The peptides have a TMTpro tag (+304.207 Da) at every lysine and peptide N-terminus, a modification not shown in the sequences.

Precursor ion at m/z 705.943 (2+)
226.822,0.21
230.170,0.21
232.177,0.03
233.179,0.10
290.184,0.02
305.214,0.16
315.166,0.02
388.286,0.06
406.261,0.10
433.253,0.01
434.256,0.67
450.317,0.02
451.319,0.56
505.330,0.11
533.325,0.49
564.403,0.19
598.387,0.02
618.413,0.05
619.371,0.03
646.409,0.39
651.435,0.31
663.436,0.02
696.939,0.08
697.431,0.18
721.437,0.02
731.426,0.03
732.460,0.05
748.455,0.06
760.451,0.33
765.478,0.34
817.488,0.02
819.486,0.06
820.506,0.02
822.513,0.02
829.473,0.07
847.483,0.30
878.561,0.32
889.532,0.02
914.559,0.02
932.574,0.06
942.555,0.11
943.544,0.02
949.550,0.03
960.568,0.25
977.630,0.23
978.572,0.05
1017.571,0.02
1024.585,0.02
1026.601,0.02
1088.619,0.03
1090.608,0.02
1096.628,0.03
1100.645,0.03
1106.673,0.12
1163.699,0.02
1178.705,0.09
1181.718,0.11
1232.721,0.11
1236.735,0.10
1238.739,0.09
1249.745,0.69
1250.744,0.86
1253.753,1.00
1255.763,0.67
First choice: EVLNSLK
How sure: very strong, 99%
Other candidates: none found
Modifications: only the fixed ones | Calculated mass: 1409.8739 Da | Matched intensity: 53% | Bonds covered: 6 of 6 | Protein match: Uncharacterized protein (Bd2852, Q6MJC8) | Position in protein: 23-29 | Organism: Bdellovibrio bacteriovorus | Order not shown by the fragments: none
Fragment assignments:
cleaved tag: 305.214
int LNS: 315.166
a(1): 406.261
b(1): 434.256
y(1): 451.319
a(2): 505.330
b(2): 533.325
y(2): 564.403
a(3): 618.413
b(3): 646.409
y(3): 651.435
parent-H2O++: 696.939
parent-NH3++: 697.431
a(4): 732.460
y(4)-NH3: 748.455
b(4): 760.451
y(4): 765.478
a(5): 819.486
b(5)-H2O: 829.473
b(5): 847.483
y(5): 878.561
a(6): 932.574
b(6)-H2O: 942.555
b(6)-NH3: 943.544
b(6): 960.568
y(6): 977.630

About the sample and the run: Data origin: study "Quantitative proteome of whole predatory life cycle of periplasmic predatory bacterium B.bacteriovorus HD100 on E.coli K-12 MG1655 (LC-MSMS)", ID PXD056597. The sample originates from Bdellovibrio bacteriovorus HD100. Sample details: strain: HD100 and K-12 MG1655; material: cell pellet; genotype: wild type; medium: Ca/HEPES buffer. Proteolysis: trypsin. Acquisition instrument: Orbitrap Fusion Lumos.